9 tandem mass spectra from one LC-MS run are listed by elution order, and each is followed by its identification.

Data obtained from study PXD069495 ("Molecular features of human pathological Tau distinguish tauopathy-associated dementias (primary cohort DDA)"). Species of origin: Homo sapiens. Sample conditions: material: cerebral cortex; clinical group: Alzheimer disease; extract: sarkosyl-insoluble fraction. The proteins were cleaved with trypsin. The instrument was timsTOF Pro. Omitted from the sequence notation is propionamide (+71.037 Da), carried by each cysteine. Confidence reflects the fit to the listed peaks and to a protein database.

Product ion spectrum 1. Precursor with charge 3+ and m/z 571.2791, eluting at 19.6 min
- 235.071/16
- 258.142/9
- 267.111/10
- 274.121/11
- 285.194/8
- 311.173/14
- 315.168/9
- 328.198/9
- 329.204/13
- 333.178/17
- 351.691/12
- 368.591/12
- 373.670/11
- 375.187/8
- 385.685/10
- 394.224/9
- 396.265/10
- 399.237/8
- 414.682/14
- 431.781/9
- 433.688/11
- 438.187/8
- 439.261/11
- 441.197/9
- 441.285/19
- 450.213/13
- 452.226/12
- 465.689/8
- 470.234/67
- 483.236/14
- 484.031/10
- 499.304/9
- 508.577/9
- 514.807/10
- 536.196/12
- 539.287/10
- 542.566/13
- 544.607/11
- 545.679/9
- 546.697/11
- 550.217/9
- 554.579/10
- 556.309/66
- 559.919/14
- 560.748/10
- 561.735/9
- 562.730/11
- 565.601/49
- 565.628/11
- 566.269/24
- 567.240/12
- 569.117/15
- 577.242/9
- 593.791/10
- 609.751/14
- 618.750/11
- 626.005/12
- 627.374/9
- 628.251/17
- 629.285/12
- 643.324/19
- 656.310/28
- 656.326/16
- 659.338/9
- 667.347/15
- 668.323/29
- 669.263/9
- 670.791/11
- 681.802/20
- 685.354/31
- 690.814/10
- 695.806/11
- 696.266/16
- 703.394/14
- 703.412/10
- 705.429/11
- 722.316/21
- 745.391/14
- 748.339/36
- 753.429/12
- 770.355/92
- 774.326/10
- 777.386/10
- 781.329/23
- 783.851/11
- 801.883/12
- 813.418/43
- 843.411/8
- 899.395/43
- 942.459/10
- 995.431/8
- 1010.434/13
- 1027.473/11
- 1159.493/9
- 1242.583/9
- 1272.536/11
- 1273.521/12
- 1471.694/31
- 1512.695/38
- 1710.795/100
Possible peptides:
  KAAGIDEQENWHEGK - 99%
Fragment ions:
int HE: 267.111
b4-NH3+: 311.173
y3-H2O+: 315.168
b4+: 328.198
y3+: 333.178
y6++: 385.685
int NWH: 438.187
y7-H2O++: 441.197
b5+: 441.285
y4-H2O+: 452.226
y4+: 470.234
b6-NH3+: 539.287
b6+: 556.309
precursor-NH3+++: 565.601
y5+: 656.310
b7-H2O+: 667.347
b7-NH3+: 668.323
b12-NH3++: 681.802
b7+: 685.354
y13-NH3++: 748.339
y6+: 770.355
y14-NH3++: 783.851
b8+: 813.418
y7+: 899.395
b9+: 942.459
y8-NH3+: 1010.434
y8+: 1027.473
b11+: 1242.583
y13+: 1512.695

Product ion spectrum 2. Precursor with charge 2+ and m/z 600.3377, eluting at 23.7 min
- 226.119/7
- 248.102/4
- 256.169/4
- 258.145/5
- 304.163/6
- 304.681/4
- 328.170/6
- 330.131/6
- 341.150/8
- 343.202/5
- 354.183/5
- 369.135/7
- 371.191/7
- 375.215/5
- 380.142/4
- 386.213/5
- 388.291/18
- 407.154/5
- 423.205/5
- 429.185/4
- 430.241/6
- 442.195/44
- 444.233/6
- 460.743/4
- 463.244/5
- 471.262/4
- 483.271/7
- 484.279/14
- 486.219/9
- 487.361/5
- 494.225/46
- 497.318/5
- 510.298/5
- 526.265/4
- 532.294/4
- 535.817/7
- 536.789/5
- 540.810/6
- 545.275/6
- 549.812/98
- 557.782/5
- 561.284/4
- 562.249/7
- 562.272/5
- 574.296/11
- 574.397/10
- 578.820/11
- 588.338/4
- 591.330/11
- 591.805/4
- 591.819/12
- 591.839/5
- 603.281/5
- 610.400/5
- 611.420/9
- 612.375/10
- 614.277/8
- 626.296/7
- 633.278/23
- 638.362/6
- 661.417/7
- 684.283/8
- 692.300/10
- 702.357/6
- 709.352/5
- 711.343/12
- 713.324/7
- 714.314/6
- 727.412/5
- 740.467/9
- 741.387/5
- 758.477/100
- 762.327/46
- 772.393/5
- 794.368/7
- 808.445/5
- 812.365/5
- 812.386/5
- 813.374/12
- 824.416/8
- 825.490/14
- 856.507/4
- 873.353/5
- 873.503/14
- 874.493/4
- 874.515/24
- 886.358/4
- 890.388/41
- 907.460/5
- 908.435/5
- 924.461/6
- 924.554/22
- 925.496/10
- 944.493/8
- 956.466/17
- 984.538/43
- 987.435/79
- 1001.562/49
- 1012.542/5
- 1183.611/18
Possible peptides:
  TPQDPSSVLKK - 99%
Fragment ions:
int PSSV: 371.191
y3+: 388.291
b4+: 442.195
int PSSVL: 484.279
y4+: 487.361
y10-H2O++: 540.810
y10++: 549.812
y5+: 574.397
precursor-H2O++: 591.330
precursor-NH3++: 591.819
int PSSVLK: 612.375
y6+: 661.417
y7-H2O+: 740.467
y7+: 758.477
b8-H2O+: 794.368
b8+: 812.386
y8+: 873.503
b9-H2O+: 907.460
b9-NH3+: 908.435
y9-NH3+: 984.538
y9+: 1001.562

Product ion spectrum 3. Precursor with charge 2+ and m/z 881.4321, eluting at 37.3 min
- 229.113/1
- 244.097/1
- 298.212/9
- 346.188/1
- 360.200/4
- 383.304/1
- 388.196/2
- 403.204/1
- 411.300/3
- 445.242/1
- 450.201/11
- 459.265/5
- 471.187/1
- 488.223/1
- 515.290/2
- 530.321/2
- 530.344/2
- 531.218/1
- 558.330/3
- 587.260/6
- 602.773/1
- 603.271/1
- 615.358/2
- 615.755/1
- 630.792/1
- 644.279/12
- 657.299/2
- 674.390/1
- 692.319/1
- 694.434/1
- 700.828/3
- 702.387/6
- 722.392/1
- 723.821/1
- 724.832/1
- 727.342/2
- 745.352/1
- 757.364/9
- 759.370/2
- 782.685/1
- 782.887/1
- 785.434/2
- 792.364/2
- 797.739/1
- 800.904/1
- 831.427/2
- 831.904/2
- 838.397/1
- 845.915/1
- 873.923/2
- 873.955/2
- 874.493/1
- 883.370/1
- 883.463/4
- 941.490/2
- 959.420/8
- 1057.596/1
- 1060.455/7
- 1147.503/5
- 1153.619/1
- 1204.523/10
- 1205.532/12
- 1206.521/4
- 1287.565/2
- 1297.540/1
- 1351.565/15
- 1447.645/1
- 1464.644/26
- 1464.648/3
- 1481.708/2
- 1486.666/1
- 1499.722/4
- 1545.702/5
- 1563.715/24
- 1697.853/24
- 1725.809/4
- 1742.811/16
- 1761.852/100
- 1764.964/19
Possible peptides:
  VVVLM[Oxidation]GSTSDLGHCEK - 99%
Fragment ions:
b3+: 298.212
a4+: 383.304
b4+: 411.300
y3+: 450.201
int VVLM[Oxidation]: 459.265
b5+: 558.330
y4+: 587.260
y11++: 602.773
y11++ iso1: 603.271
b6+: 615.358
y5+: 644.279
a7+: 674.390
b7+: 702.387
y13-H2O++: 723.821
y6+: 757.364
b8-H2O+: 785.434
y15++: 831.904
b10-CH4SO+: 941.490
y8+: 959.420
y9+: 1060.455
y10+: 1147.503
y11+: 1204.523
y11+ iso1: 1205.532
y12-CH4SO+: 1287.565
y12+: 1351.565
y13+: 1464.644
y14-CH4SO+: 1499.722
y14-H2O+: 1545.702
y14+: 1563.715
precursor+: 1761.852

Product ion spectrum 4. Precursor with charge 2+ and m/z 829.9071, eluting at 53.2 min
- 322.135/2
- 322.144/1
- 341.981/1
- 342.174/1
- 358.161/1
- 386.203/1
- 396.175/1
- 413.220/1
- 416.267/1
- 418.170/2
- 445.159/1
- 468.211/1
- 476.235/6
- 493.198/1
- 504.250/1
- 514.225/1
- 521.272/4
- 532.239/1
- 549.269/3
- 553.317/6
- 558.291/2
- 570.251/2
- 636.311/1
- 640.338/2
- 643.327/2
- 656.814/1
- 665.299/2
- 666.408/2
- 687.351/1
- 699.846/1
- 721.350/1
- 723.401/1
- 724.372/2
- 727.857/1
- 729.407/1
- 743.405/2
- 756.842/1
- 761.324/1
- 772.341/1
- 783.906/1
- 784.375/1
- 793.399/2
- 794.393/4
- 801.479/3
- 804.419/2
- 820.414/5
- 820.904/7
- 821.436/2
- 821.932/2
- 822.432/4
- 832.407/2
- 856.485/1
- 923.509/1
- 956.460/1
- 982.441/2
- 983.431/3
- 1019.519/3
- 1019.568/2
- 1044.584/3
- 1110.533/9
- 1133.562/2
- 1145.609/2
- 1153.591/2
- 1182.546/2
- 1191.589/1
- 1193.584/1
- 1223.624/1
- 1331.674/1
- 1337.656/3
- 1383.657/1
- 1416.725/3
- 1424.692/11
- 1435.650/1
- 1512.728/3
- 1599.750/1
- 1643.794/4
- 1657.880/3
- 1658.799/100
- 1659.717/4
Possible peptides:
  AYSNIKDYIDEAEK - 99%
Fragment ions:
b3+: 322.144
b4-H2O+: 418.170
int DEAE: 445.159
y4+: 476.235
a5+: 521.272
b5-NH3+: 532.239
b5+: 549.269
b11++: 656.814
b13++: 756.842
y13++: 794.393
precursor-H2O++: 820.904
y8+: 982.441
y9+: 1110.533
y10+: 1223.624
y11+: 1337.656
b12+: 1383.657
y12+: 1424.692
precursor+: 1658.799
Probably co-isolated: ELDFTEEQIHQIR, charge 2, m/z 829.42; its peaks: b3+ 358.161, y3+ 416.267, y5+ 666.408, y7+ 923.509

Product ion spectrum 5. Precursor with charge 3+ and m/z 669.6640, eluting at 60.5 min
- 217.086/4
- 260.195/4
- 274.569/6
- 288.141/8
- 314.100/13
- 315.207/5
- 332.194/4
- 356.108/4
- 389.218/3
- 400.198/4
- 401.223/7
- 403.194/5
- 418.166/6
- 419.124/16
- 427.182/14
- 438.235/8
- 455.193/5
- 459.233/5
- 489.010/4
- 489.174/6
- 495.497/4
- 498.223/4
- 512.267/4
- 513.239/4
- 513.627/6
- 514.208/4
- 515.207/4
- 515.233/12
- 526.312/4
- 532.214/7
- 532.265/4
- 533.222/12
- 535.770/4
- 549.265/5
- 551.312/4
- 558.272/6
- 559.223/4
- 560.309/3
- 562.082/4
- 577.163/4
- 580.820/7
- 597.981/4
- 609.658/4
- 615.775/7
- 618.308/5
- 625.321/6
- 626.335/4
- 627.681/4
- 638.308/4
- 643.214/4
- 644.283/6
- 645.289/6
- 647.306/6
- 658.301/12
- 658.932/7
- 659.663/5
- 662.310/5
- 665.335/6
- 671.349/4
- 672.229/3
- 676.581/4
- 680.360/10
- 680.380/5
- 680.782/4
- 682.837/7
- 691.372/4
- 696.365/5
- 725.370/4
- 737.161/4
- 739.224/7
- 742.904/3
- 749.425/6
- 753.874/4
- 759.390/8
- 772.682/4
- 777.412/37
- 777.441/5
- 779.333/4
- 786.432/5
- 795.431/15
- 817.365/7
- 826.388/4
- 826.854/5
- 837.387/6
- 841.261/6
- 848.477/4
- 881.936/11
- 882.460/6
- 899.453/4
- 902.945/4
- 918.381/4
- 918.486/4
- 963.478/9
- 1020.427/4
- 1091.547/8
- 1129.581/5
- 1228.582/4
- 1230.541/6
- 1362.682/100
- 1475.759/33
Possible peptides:
  DECLLPCKDAPELGYAK - 99%
Fragment ions:
a2+: 217.086
y7++: 389.218
int PCK: 400.198
int CLL: 401.223
b3+: 419.124
y4+: 438.235
b4+: 532.214
y5+: 551.312
b10++: 615.775
b5+: 645.289
y6+: 680.360
y7-H2O+: 759.390
y7+: 777.412
y15++: 881.936
y9+: 963.478
b10+: 1230.541
y12+: 1362.682
y13+: 1475.759

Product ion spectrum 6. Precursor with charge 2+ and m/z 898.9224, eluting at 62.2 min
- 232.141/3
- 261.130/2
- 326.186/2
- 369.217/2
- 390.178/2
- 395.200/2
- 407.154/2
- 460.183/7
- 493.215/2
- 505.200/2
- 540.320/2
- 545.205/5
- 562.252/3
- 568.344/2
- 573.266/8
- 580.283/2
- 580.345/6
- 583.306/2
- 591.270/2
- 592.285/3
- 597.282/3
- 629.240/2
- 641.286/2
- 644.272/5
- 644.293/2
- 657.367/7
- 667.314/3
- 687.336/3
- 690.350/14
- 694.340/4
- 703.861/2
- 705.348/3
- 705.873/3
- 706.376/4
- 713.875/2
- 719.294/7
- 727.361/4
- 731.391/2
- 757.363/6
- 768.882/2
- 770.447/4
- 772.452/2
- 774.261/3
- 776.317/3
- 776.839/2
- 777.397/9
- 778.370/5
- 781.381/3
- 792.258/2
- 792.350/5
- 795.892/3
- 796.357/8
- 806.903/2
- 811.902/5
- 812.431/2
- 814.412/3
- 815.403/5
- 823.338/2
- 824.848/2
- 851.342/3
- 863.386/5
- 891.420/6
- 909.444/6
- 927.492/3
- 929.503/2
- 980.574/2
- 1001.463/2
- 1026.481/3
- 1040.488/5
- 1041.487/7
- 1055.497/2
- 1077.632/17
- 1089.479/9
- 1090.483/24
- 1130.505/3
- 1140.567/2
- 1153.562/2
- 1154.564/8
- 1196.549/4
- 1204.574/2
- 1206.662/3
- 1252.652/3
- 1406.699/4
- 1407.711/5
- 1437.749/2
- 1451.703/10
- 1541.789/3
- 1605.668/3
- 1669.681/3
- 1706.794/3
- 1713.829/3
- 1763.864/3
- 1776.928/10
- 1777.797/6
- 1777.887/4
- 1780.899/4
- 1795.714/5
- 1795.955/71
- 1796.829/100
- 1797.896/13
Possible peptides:
  CPGTDVIMIESANYGR - 90%
Fragment ions:
y2+: 232.141
y3+: 395.200
b5+: 545.205
y5+: 580.283
b6+: 644.272
y6+: 667.314
b7+: 757.363
y7+: 796.357
y15++: 811.902
y8-H2O+: 891.420
y8+: 909.444
b9+: 1001.463
y9+: 1040.488
b10+: 1130.505
y10+: 1153.562
y11+: 1252.652
y13-NH3+: 1451.703
b15-NH3+: 1605.668
precursor+: 1796.829

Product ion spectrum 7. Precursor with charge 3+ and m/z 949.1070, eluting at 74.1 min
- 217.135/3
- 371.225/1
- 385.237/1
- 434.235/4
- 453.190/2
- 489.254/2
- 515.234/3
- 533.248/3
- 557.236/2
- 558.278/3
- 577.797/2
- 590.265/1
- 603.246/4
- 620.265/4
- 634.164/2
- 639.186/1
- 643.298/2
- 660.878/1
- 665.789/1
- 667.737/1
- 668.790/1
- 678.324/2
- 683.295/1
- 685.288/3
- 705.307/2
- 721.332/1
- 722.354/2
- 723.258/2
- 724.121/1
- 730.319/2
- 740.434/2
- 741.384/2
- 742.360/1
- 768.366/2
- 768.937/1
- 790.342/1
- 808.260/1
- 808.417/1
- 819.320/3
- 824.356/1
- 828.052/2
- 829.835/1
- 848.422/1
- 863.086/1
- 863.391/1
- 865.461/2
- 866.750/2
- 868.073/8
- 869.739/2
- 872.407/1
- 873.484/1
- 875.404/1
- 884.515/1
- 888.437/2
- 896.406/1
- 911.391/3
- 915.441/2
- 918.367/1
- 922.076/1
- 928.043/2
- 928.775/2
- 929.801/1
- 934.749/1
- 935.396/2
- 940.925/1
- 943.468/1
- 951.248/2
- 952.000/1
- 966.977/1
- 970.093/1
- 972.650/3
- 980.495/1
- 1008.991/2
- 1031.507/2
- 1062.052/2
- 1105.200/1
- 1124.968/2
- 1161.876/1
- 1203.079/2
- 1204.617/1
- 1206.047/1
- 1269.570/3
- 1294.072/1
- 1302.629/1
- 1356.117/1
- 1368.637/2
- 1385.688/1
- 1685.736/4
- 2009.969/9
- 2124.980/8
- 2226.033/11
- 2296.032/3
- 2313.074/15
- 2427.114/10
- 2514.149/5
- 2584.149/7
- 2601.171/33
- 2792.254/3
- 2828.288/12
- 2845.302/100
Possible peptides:
  LMSSNSTDLPLNIECFM[Oxidation]NDKDVSGK - 90%
Fragment ions:
a2+: 217.135
b5-H2O+: 515.234
b5+: 533.248
b6-NH3+: 603.246
b6+: 620.265
y11++: 665.789
b7+: 721.332
y12++: 730.319
b8-NH3+: 819.320
b22-NH3++: 1269.570
y17+: 2009.969
y18+: 2124.980
y19+: 2226.033
y20-NH3+: 2296.032
y20+: 2313.074
y21+: 2427.114
y22+: 2514.149
y23-NH3+: 2584.149
y23+: 2601.171
precursor+: 2845.302

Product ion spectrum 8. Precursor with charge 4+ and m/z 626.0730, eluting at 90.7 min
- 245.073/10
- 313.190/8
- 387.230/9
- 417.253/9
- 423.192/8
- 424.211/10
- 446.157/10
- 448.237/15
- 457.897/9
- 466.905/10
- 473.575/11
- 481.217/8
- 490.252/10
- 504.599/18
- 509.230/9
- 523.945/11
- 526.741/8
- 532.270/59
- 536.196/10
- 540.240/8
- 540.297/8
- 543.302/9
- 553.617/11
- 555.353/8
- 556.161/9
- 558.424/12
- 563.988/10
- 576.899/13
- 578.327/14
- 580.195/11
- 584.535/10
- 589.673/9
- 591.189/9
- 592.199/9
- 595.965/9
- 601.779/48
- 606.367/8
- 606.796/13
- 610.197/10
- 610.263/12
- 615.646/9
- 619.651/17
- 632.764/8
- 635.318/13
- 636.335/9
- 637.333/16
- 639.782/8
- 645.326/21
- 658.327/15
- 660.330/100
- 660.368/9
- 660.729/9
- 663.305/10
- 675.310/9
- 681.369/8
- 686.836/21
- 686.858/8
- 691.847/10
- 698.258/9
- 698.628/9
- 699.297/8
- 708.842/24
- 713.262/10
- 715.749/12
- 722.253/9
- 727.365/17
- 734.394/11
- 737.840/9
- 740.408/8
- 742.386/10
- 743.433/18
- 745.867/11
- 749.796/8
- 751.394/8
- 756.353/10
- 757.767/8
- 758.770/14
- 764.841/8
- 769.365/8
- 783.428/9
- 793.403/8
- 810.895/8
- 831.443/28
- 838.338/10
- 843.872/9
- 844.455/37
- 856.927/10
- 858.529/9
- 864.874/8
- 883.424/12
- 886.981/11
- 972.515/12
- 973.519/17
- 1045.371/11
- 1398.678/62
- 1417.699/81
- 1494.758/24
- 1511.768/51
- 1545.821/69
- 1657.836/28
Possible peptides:
  VSHEENQHLQLTIQALQDELR - 90%
Fragment ions:
int IQA: 313.190
y3+: 417.253
b8++: 481.217
y4+: 532.270
y9++: 543.302
b10++: 601.779
b11++: 658.327
y5+: 660.330
b12++: 708.842
y7+: 844.455
y8+: 972.515
b12-H2O+: 1398.678
b13-H2O+: 1511.768
b14+: 1657.836

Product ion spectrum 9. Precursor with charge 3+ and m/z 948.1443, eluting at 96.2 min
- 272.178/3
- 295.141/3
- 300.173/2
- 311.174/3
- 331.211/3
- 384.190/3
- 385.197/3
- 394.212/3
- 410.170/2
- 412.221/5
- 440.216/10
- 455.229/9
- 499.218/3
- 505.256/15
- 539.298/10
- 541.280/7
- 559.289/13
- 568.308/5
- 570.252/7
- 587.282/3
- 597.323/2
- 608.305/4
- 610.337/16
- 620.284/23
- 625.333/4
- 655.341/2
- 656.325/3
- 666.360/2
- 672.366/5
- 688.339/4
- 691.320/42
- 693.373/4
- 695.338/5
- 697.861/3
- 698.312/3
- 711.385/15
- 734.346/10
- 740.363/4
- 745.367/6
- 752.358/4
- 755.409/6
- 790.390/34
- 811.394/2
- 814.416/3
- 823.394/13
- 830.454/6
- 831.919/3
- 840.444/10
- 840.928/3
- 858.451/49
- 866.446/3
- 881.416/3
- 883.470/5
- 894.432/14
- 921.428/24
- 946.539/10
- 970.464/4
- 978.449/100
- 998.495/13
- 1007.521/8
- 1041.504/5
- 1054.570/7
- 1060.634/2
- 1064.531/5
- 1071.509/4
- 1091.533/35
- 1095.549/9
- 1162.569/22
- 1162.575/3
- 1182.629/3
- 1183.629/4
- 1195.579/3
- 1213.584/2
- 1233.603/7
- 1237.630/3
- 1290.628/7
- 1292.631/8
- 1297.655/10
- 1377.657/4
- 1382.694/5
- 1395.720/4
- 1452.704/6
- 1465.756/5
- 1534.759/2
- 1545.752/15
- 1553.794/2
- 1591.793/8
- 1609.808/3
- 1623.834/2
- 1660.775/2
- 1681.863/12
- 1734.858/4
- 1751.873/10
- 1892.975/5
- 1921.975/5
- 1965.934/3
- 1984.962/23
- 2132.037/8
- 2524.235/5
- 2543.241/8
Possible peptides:
  WLPAAATFPVQDPASGAALGMVADCGVR - 99%
Fragment ions:
a2+: 272.178
b2+: 300.173
int PAAA: 311.174
y3+: 331.211
int PASGA: 384.190
int PAAAT: 412.221
int PVQD: 440.216
int PASGAA: 455.229
y4+: 505.256
b5+: 539.298
int PAAATF: 559.289
y12-H2O++: 608.305
b6+: 610.337
y5+: 620.284
y6+: 691.320
b7-H2O+: 693.373
b7+: 711.385
y7+: 790.390
a8+: 830.454
b8-H2O+: 840.444
b8+: 858.451
y8+: 921.428
y9+: 978.449
b10+: 1054.570
y10+: 1091.533
y11+: 1162.569
b11+: 1182.629
y12+: 1233.603
y13+: 1290.628
b12+: 1297.655
y14+: 1377.657
b14+: 1465.756
b15-H2O+: 1534.759
y16+: 1545.752
b16-H2O+: 1591.793
b16+: 1609.808
y17+: 1660.775
b18-NH3+: 1734.858
b18+: 1751.873
b20+: 1921.975
y20+: 1984.962
y21+: 2132.037
y26+: 2543.241